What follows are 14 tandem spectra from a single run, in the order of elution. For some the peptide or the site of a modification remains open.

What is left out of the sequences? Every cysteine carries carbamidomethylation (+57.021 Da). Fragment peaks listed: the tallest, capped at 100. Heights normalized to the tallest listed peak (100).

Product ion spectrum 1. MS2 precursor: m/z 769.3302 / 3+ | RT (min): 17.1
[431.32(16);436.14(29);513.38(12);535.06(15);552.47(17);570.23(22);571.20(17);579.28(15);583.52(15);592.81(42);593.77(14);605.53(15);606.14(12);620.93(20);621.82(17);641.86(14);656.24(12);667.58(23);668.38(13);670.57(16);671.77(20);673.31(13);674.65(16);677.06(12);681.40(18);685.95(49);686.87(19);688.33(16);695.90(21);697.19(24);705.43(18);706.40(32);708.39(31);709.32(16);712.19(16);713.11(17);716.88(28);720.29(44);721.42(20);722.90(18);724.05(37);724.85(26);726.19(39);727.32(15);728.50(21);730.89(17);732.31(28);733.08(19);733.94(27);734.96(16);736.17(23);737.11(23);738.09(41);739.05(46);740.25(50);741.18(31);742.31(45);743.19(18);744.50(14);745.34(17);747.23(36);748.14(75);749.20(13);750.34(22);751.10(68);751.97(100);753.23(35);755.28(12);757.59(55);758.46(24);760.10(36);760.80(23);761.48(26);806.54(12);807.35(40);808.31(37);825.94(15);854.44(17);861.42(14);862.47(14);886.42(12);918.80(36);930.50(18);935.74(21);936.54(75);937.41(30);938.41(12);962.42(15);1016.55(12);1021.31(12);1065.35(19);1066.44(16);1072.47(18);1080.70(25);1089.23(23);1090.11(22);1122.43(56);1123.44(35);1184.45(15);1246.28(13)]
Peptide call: KYRNPSN(deam)CYGEESNAVCEK - 55%; else KYRN(deam)PSNCYGEESNAVCEK - 35%; else KYR(cit)NPSNCYGEESNAVCEK - 5%
Fragment ions under the best match:
431.32: b7 2+ or b3-NH3
436.14: y3
535.06: y4
592.81: b9 2+
606.14: y5
685.95: b11 2+
720.29: y6
721.42: y6 isotope
750.34: b12 2+
807.35: y7
861.42: b7
886.42: b15 2+
1021.31: b8
1065.35: y9
1066.44: y9 isotope
1080.70: b18 2+ or y18-H2O 2+
1122.43: y10
1123.44: y10 isotope
1184.45: b9

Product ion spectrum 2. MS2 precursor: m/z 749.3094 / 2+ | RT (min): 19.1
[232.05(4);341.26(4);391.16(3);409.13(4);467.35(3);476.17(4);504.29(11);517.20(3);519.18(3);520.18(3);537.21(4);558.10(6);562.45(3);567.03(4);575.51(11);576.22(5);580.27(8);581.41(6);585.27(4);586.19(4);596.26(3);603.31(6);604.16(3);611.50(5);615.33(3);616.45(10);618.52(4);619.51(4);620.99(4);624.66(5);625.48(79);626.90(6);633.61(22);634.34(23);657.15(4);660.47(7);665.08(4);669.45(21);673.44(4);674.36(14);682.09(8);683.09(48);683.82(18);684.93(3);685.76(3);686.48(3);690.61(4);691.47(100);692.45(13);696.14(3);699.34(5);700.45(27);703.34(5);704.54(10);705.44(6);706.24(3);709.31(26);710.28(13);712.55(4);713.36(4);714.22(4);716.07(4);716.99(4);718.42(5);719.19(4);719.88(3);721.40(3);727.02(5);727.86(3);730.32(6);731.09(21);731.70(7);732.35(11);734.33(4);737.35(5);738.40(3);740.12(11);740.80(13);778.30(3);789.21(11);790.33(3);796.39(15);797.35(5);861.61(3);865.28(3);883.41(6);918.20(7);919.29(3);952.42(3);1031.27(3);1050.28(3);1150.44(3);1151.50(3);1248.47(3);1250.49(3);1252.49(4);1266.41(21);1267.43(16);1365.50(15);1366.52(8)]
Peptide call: ISHELESSS(ph)SEVN - 85%; else ISHELESSSS(ph)EVN - 10%
Fragment ions under the best match:
232.05: y2
517.20: y5-H3PO4
580.27: b5
634.34: b12-H3PO4 2+
683.09: b12 2+
700.45: precursor-H3PO4 2+
709.31: b6
710.28: b6 isotope
740.12: precursor-H2O 2+
778.30: b7-H2O
789.21: y7
790.33: y7 isotope
796.39: b7
797.35: b7 isotope
865.28: b8-H2O
883.41: b8
918.20: y8
919.29: y8 isotope
952.42: b9-H3PO4
1031.27: y9
1050.28: b9
1248.47: b11-H2O
1266.41: b11
1267.43: b11 isotope
1365.50: b12

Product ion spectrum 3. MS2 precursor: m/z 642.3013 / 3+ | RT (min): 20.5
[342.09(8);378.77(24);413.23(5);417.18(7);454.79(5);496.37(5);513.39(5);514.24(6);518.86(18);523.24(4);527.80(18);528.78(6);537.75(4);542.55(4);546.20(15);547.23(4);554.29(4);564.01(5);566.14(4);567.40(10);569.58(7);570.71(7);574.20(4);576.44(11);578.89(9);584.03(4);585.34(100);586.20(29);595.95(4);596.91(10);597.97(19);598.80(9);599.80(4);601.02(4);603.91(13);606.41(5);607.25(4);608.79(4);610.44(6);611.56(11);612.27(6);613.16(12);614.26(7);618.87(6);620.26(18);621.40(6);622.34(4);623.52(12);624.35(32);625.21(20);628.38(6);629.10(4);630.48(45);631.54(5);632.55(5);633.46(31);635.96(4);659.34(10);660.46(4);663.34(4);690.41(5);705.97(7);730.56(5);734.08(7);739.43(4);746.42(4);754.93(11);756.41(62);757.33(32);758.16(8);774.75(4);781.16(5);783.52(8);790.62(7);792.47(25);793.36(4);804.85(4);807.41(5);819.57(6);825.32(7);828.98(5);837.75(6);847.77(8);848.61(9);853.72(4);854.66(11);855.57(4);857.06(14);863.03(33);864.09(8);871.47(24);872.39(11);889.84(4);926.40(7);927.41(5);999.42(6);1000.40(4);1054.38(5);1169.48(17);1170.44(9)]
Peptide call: DPEATSHSTQDPLEAQAK - 99%
Fragment ions:
342.09: b3
378.77: y7 2+
417.18: y4
514.24: b5
518.86: b10-H2O 2+
527.80: b10 2+
546.20: y5
547.23: y5 isotope
576.44: b11-H2O 2+
585.34: b11 2+
633.46: b12 2+
659.34: y6
660.46: y6 isotope
754.93: b14 2+
756.41: y7
757.33: y7 isotope
792.47: y15 2+
825.32: b8
854.66: b16 2+
857.06: y16 2+
871.47: y8
872.39: y8 isotope
926.40: b9
927.41: b9 isotope
999.42: y9
1000.40: y9 isotope
1054.38: b10
1169.48: b11
1170.44: b11 isotope

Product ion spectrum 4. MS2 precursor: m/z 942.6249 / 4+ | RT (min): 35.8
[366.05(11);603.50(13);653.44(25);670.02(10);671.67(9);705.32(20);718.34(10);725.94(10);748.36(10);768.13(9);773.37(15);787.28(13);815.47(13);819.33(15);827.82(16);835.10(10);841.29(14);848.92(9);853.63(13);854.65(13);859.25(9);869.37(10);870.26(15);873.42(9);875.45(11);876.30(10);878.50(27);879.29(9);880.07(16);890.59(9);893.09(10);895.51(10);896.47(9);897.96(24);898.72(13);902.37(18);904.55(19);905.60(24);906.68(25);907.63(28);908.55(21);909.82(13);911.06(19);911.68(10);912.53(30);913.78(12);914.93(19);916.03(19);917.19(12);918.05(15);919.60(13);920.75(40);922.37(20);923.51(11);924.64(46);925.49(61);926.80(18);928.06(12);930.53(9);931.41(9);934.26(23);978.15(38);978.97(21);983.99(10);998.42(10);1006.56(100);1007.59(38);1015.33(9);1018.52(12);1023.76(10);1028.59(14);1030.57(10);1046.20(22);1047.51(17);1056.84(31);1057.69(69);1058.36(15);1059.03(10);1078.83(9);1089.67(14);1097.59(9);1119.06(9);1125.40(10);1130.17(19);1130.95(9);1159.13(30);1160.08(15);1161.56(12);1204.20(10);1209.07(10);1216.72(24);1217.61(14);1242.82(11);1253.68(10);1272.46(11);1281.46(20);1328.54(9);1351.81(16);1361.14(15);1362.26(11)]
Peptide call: GRCVDGQCICEDGFTGPDCAELSCPSDCHGHGR picked at isotope +1 - 85%
Fragment ions:
705.32: y6-H2O or y19 3+
725.94: b12 2+
773.37: b7
878.50: b15 2+
925.49: y8
978.15: y17 2+
1006.56: y18 2+
1056.84: y19 2+
1159.13: y21 2+
1216.72: y22 2+
1361.14: y24 2+

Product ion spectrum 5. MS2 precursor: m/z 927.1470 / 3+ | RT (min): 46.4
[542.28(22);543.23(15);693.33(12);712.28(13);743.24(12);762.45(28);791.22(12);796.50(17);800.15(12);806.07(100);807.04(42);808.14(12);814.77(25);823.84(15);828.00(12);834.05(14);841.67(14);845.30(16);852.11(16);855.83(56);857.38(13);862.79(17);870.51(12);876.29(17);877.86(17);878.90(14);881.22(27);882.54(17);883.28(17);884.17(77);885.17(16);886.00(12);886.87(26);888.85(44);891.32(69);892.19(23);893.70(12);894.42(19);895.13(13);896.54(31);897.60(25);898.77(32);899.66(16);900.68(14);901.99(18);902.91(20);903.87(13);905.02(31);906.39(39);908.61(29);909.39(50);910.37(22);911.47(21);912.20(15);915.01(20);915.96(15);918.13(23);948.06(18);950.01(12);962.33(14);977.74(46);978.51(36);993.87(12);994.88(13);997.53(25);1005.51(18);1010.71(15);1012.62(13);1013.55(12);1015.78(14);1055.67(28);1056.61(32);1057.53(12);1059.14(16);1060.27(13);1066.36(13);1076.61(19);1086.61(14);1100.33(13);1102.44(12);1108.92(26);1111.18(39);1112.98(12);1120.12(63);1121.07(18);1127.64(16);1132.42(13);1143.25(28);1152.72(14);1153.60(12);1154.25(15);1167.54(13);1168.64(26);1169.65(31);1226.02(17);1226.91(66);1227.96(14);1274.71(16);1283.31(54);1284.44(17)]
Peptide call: NVINVQTDLGIPETPKPSCGDPAARK picked at isotope +2 - 40%; else NVINVQ(deam)TDLGIPETPKPSCGDPAARK picked at isotope +1 - 5%
Fragment ions under the best match:
542.28: y5
796.50: b15 2+
806.07: y15 2+
855.83: y24 3+
888.85: y25 3+
891.32: y17 2+
909.39: b17 2+
997.53: b9
1055.67: y20 2+
1167.54: b11 or b22 2+

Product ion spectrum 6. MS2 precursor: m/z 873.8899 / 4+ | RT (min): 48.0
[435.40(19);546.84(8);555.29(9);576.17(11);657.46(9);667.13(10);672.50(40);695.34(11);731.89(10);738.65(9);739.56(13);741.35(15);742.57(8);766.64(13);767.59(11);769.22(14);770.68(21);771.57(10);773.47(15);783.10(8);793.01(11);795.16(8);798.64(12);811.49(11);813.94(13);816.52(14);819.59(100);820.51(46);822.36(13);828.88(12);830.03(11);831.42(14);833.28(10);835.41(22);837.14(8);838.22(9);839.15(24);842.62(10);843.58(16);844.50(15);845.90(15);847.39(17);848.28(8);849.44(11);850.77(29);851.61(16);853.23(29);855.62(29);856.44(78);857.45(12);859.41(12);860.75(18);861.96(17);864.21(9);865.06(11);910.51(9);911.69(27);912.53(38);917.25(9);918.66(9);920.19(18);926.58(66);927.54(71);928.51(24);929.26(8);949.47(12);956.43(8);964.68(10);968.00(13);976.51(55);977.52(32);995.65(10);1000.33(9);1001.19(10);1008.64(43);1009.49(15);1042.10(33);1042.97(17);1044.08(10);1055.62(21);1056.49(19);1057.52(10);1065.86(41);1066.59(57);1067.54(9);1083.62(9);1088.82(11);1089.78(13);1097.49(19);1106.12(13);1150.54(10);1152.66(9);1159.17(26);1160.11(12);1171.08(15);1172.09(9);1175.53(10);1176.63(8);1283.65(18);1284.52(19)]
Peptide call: KIALESVGQPEEQMESGNCSGGDDDWTHLSSK picked at isotope +1 - 90%
Fragment ions:
555.29: b5
672.50: y6
741.35: b7
856.44: y23 3+
926.58: b9
956.43: y8-NH3
964.68: b18 2+
976.51: y18 2+
1042.10: y19 2+
1106.12: y20 2+
1152.66: b11
1283.65: y23 2+

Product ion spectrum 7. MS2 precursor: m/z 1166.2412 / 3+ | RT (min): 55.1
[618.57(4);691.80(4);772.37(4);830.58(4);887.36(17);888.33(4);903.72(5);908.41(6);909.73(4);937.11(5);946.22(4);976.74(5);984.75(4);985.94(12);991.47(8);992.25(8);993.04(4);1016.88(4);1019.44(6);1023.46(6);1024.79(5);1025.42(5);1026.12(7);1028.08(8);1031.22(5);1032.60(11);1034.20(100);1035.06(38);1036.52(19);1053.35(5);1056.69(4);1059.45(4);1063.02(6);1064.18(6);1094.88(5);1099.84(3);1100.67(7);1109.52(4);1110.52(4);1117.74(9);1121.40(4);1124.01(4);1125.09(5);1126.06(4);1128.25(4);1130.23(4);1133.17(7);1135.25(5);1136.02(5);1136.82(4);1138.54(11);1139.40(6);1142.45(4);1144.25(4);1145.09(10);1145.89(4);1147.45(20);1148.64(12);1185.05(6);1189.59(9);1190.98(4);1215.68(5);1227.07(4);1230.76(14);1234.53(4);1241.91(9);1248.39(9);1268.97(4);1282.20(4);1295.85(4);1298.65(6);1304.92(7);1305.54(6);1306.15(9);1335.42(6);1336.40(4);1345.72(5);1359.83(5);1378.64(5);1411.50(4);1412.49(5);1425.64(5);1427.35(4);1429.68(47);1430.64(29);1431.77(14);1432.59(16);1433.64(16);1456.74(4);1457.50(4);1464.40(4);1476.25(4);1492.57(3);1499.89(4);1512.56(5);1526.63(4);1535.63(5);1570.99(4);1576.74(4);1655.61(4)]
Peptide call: AKDKESLDPSNLMPPPNQTPSPDQPFTLSTSR picked at isotope +1 - 85%
Fragment ions:
772.37: b7
887.36: b8
908.41: y8
985.94: y18 2+
1032.60: b19 2+
1034.20: y19 2+
1036.52: y9
1147.45: y21-NH3 2+ or y21-H2O 2+
1230.76: b23 2+
1248.39: y11
1298.65: b12
1429.68: b13
1430.64: b13 isotope
1432.59: y13
1433.64: y13 isotope
1526.63: b14

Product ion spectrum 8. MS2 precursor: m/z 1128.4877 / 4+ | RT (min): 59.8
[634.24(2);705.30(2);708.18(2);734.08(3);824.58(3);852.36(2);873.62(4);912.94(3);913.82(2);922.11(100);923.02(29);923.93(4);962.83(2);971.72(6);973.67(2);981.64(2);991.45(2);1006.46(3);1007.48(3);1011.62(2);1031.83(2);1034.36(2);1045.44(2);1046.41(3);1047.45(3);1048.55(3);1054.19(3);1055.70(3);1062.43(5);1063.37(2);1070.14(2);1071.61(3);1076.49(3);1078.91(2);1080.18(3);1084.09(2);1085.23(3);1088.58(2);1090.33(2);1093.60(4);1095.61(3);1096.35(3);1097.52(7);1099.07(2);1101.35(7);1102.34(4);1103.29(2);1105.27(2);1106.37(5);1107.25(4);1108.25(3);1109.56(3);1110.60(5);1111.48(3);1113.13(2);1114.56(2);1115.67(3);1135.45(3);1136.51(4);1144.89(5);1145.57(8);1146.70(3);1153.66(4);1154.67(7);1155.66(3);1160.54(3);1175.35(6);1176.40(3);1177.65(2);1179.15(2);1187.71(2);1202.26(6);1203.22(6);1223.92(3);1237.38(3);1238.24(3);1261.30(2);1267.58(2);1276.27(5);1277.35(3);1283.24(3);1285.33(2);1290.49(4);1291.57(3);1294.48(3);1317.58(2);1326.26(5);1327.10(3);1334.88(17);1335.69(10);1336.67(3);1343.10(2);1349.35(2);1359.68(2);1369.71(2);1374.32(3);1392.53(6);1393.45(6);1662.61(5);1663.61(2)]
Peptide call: QCACAEDQVLDTDGVTCLANPSYVPPPQCQPGEFACANNR picked at isotope +1 - 70%; else Q(deam)CACAEDQVLDTDGVTCLANPSYVPPPQCQPGEFACANNR - 5%; else QCACAEDQ(deam)VLDTDGVTCLANPSYVPPPQCQPGEFACANNR - 5%
Fragment ions under the best match:
634.24: y5
705.30: y6
852.36: y7
922.11: y16 2+
1062.43: b9
1063.37: b9 isotope
1135.45: y10
1175.35: b10
1176.40: b10 isotope
1290.49: b11
1291.57: b11 isotope
1334.88: b24 2+
1662.61: b15
1663.61: b15 isotope

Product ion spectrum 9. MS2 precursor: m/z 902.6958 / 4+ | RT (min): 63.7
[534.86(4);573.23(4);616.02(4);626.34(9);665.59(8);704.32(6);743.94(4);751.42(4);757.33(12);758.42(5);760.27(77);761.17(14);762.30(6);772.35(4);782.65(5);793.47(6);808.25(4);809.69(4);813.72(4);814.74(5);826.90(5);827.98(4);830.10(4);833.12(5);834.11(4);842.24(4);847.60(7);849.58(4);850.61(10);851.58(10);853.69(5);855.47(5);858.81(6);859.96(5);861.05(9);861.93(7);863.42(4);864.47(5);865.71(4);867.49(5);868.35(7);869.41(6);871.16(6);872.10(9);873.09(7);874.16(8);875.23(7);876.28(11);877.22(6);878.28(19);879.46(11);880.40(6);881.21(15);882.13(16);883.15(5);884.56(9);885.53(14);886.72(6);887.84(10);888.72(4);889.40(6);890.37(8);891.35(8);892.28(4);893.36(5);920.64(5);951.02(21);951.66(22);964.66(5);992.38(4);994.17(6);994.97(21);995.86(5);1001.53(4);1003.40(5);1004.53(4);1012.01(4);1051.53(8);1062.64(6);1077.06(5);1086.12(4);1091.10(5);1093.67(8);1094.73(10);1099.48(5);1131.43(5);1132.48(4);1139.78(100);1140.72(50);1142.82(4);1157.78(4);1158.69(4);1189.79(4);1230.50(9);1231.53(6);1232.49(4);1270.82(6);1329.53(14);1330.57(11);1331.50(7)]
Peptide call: IQDVGLMPMGGMVPGPVSAAAPASEAAEEEDVPKQK picked at isotope +1 - 90%
Fragment ions:
626.34: b6
757.33: b7
758.42: b7 isotope
760.27: y23 3+
885.53: y17 2+
951.02: y29 3+
1099.48: b11
1139.78: y23 2+
1230.50: b12
1231.53: b12 isotope
1329.53: b13
1330.57: b13 isotope

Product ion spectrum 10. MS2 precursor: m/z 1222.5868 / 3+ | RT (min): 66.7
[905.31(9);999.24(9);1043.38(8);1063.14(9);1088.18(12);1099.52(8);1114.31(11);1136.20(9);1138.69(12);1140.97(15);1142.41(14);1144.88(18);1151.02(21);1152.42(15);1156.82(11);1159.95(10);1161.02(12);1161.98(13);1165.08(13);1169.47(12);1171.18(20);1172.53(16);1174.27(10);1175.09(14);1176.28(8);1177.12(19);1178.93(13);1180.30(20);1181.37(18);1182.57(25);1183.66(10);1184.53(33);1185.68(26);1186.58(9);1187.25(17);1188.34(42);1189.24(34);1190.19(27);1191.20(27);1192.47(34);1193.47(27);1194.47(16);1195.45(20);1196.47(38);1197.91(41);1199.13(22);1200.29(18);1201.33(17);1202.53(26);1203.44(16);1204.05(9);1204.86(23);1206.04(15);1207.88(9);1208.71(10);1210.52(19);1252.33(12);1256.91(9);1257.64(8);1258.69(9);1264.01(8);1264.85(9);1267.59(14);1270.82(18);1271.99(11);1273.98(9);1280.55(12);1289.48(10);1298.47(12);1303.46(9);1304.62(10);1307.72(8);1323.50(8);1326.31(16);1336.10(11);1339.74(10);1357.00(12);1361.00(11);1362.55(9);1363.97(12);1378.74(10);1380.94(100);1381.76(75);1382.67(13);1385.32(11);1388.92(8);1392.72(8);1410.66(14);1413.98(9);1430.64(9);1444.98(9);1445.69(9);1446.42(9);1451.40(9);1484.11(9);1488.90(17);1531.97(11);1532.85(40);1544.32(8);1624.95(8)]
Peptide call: EEEDVSSEPEASPSADTTILFVKGEDFPANNIVK picked at isotope +1 - 90%
Fragment ions:
905.31: b8
1184.53: b11-H2O
1185.68: b11-H2O isotope
1188.34: y22 2+
1202.53: b11
1289.48: b12
1380.94: y26 2+
1430.64: y13
1488.90: y28 2+

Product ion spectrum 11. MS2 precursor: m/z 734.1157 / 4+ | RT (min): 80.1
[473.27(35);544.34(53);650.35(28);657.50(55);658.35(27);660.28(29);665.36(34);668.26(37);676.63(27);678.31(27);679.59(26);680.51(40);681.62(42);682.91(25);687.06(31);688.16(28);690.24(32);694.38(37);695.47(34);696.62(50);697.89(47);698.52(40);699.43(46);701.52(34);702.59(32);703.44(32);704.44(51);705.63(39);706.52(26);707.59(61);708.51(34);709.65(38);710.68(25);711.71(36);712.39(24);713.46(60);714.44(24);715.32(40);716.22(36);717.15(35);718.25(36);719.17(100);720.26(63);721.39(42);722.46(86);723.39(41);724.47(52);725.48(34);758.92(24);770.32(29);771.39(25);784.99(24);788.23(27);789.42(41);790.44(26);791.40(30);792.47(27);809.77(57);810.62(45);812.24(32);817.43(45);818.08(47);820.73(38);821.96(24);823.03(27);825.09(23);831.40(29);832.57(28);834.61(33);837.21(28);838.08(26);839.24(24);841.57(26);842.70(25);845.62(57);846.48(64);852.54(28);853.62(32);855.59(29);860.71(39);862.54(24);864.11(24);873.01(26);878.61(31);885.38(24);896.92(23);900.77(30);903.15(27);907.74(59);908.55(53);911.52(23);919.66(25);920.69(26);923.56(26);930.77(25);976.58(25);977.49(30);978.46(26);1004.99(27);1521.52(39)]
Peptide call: LLTLEQPQGDSMMTCEQAQLLANLAR picked at isotope +2 - 80%
Fragment ions:
473.27: y4
544.34: y5
657.50: y6
658.35: y6 isotope
698.52: b6
770.32: y7
809.77: y14 2+
853.62: b15 2+
923.56: b8
976.58: y17 2+
1004.99: y18 2+

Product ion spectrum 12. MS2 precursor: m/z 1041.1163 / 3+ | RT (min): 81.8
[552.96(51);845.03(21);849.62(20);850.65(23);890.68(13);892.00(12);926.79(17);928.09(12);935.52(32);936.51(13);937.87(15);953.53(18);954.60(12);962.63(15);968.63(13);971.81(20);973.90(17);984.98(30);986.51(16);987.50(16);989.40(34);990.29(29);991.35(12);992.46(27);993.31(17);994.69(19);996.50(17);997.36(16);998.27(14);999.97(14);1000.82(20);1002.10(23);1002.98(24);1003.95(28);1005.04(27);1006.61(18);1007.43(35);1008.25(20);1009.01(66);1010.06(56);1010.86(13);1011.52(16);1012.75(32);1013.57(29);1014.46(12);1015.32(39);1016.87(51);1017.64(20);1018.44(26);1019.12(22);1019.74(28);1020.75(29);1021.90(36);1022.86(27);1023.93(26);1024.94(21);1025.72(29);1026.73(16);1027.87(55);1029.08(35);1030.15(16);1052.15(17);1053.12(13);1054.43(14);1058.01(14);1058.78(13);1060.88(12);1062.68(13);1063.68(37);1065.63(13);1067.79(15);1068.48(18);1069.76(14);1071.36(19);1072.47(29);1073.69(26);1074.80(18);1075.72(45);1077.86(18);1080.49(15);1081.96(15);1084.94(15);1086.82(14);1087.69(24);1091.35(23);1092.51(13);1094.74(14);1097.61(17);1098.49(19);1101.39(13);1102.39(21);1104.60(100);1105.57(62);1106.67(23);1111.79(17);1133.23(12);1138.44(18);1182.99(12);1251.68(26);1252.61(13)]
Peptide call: NWCEEQYSGGCYTAYFPPGIMTLYGR picked at isotope +1 - 40%
Fragment ions:
552.96: y10 2+
935.52: b15 2+
1007.43: y9
1008.25: y9 isotope
1009.01: b16 2+
1012.75: y18 2+
1104.60: y10
1105.57: y10 isotope
1251.68: y11
1252.61: y11 isotope

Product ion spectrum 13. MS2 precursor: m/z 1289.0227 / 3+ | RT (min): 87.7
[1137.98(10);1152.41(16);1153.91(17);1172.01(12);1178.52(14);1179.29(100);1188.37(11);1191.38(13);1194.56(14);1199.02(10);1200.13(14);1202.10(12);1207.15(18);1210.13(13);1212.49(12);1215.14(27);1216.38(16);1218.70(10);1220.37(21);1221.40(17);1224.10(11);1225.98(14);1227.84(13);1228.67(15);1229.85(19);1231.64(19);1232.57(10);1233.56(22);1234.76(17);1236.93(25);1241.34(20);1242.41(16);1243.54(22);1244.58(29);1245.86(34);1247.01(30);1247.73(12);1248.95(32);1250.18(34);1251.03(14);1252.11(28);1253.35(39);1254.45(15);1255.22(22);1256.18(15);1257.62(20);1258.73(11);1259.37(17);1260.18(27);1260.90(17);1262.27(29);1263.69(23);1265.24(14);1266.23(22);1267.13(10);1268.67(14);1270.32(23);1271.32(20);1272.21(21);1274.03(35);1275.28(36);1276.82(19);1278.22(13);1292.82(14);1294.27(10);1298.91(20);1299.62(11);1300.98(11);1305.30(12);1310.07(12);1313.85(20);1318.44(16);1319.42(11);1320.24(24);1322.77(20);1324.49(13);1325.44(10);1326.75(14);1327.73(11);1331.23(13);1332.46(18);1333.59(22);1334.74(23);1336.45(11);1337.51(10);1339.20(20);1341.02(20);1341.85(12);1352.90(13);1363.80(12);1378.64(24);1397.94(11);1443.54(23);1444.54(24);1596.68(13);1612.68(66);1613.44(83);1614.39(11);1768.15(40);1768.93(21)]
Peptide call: unassigned

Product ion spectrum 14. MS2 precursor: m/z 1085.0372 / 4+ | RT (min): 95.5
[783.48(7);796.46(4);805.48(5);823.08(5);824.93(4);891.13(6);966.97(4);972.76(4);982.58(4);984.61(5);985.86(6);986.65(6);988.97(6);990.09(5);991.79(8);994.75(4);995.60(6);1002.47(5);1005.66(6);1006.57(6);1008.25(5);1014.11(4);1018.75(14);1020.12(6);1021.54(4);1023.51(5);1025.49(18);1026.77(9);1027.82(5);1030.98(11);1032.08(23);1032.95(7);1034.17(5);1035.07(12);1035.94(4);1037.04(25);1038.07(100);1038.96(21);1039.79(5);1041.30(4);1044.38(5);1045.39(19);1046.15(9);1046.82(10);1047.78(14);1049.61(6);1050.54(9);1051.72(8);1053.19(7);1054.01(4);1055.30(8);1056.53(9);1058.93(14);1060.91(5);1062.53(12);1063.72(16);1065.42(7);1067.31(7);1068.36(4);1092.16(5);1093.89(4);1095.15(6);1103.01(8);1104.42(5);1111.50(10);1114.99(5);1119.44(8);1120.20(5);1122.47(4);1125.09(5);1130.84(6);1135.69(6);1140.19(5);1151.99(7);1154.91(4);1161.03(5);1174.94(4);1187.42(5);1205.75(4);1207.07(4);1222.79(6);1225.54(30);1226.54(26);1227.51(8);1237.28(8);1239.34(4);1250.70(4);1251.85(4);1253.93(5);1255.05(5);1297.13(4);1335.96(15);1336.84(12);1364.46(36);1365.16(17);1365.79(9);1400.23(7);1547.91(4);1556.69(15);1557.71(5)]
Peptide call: KSDLFQDDLYPDTAGPEAALEAEEWFEGKNADPILISLK picked at isotope +1 - 60%; else KSDLFQDDLYPDTAGPEAALEAEEWFEGKN(deam)ADPILISLK - 20%
Fragment ions under the best match:
783.48: y7
1038.07: y29 3+
1045.39: b9-NH3
1062.53: b9
1225.54: b10
1226.54: b10 isotope
1335.96: y24 2+
1364.46: y25 2+
1556.69: y29 2+

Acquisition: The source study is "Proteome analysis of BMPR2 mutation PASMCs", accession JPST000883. The origin of the sample is Mus musculus. Experimental condition: material: pulmonary artery smooth muscle cells; genotype: BMPR2 mutant, PERK conditional knockout; treatment: hypoxia. Peptides were produced with trypsin as the protease. Run on Orbitrap Fusion ETD. Fragment m/z values are accurate only to about 0.5.